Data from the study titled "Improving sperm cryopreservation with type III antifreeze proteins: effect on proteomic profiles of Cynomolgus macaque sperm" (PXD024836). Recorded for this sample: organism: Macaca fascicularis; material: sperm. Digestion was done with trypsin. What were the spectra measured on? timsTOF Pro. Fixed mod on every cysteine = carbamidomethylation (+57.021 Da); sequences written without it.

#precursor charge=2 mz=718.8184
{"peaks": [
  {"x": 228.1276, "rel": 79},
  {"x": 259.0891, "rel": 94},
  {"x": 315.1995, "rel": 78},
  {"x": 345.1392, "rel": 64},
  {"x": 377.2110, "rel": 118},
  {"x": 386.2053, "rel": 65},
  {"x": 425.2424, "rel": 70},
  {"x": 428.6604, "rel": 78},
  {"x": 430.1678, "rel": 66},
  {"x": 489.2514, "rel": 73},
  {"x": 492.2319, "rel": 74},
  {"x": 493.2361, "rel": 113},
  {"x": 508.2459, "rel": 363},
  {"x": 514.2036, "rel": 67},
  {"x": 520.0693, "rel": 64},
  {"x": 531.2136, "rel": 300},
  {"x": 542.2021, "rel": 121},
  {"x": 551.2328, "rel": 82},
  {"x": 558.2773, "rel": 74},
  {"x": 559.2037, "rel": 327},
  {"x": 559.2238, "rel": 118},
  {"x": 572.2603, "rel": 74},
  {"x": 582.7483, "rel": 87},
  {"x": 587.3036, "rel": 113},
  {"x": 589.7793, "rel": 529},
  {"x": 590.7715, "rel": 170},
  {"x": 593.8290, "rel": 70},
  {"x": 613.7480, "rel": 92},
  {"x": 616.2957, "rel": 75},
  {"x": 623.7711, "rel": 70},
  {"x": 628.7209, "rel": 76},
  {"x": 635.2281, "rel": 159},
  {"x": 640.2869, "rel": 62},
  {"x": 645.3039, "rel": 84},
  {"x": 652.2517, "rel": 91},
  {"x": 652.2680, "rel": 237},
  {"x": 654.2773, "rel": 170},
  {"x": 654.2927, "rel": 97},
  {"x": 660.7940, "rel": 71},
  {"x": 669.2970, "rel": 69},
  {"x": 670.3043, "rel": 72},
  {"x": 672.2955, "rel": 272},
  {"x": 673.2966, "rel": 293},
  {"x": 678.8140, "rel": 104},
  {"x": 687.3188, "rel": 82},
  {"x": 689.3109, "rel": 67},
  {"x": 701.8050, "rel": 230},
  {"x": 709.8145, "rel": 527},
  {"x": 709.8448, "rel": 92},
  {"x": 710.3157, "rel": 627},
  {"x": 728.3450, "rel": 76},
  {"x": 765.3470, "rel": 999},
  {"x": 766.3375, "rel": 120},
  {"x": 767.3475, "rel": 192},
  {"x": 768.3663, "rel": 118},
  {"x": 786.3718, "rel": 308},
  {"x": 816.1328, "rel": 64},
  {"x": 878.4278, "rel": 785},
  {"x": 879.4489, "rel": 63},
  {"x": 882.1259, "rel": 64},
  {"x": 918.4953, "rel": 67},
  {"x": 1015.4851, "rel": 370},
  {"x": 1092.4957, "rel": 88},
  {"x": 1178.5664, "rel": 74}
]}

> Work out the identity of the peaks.
765.3470: y6
878.4278: y7
710.3157: precursor-NH3++
589.7793: y9++
709.8145: precursor-H2O++
1015.4851: y8
508.2459: y8++
559.2037: b4
531.2136: a4
672.2955: b5
652.2680: y5
635.2281: y5-NH3
377.2110: y3
654.2927: b5-H2O
259.0891: b2
645.3039: y10-H2O++
492.2319: y4
1178.5664: y9
430.1678: internal-EYH

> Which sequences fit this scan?
EEYHILCDTTR (99%)